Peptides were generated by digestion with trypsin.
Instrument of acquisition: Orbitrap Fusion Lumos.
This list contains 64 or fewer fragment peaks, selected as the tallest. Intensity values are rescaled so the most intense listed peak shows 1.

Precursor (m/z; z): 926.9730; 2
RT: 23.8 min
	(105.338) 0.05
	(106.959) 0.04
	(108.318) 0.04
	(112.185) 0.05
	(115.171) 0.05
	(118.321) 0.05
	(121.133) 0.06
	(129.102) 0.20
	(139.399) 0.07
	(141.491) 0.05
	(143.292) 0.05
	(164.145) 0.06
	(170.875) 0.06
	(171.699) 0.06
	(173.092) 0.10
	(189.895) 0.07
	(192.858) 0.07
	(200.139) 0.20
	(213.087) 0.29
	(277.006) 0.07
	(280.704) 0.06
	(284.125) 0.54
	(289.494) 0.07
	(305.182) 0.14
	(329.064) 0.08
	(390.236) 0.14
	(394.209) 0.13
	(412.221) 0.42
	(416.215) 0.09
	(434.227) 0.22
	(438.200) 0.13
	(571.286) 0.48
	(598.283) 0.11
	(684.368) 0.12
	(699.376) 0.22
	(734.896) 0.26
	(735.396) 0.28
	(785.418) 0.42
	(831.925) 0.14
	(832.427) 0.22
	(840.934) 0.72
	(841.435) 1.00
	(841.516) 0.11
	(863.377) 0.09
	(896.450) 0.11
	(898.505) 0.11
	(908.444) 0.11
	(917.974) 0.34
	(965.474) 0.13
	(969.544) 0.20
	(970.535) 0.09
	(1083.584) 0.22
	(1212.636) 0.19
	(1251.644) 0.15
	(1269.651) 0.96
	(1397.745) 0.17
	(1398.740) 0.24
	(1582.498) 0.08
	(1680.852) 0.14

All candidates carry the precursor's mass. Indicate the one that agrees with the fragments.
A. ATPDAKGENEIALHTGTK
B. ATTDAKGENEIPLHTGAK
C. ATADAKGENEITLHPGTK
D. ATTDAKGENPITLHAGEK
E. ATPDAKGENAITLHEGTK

The answer is E. The matched b and y ions number 11 for A, 3 for B, 4 for C, 3 for D and 16 for E.

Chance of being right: 99%
Peak annotations: 129.102 y1-H2O | 173.092 b2 | 200.139 AK internal | 213.087 PD internal | 284.125 PDA internal | 305.182 y3 | 412.221 PDAK internal | 416.215 y4-H2O | 434.227 y4 | 438.200 b5-H2O | 571.286 y5 | 598.283 PDAKGE internal | 684.368 y6 | 699.376 y13^2 | 734.896 y14^2 | 735.396 y14^2 13C | 785.418 y7 | 831.925 y16-H2O^2 | 832.427 y16-NH3^2 | 840.934 y16^2 | 841.435 y16^2 13C | 898.505 y8 | 917.974 p-H2O^2 | 969.544 y9 | 1083.584 y10 | 1212.636 y11 | 1251.644 y12-H2O | 1269.651 y12 | 1397.745 y13 | 1398.740 y13 13C | 1680.852 y16